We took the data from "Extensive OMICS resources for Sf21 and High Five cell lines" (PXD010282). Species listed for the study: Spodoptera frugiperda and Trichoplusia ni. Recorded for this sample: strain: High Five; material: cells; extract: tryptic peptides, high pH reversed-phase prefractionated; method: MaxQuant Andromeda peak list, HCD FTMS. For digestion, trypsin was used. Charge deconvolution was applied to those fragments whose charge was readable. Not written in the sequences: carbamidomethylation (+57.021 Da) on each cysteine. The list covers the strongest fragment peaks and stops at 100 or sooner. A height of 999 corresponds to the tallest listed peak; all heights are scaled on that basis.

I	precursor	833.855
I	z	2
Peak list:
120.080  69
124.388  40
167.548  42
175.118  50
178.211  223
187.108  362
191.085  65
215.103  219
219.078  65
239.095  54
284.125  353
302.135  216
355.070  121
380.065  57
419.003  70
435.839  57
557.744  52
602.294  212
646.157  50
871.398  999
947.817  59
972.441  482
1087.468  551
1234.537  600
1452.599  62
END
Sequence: DVSMFDTPGDYYTR
Conf.: confident, 99%
PTMs: none
Theoretical neutral mass: 1665.6981 Da
Bond coverage: 8 of 13
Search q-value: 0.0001
Protein: Poly(A)-specific ribonuclease PARN-like (LOC113492176, A0A7E5VAL8)
Protein positions: 39-52
Peak labels:
ion	m/z
immonium F	120.08
y1	175.12
a2	187.11
int(SM-CO)	191.09
b2	215.10
int(SM)	219.08
b3-H2O	284.13
b3	302.14
y4	602.29
y7	871.40
y8	972.44
y9	1087.47
y10	1234.54
y12	1452.60